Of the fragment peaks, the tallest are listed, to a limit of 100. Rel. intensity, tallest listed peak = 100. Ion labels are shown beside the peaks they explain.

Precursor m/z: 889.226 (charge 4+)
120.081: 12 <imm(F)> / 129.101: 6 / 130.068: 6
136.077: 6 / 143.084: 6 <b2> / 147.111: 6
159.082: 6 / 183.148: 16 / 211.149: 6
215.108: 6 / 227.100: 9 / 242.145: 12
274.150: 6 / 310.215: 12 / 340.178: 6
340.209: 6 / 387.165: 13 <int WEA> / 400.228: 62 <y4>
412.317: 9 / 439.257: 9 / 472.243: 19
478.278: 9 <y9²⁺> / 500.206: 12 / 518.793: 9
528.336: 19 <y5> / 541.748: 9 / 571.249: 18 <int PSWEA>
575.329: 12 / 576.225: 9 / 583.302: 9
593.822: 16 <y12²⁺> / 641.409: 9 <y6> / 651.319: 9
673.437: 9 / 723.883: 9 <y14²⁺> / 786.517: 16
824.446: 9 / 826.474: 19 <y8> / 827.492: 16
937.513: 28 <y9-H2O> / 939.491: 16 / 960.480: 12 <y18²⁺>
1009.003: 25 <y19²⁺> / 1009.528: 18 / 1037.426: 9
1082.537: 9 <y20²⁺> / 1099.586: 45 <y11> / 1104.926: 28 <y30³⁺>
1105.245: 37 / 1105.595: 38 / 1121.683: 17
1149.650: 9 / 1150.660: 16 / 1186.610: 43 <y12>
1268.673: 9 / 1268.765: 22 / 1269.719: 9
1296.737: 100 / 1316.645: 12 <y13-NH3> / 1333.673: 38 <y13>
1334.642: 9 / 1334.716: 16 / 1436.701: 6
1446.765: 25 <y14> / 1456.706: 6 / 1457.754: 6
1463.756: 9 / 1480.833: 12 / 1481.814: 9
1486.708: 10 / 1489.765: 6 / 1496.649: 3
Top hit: AAVPIVNLRDEVLFPSWEALFSGSEGQLKPGAR
Confidence in the match: 90%
Chemical formula: C162H253N43O47 | Theoretical neutral mass: 3552.8729 Da | Matched intensity: 41%

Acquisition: Organism of origin: Sus scrofa domesticus. Sample details: material: spermatozoa. Protein digestion was performed with trypsin. Acquisition instrument: TripleTOF 5600.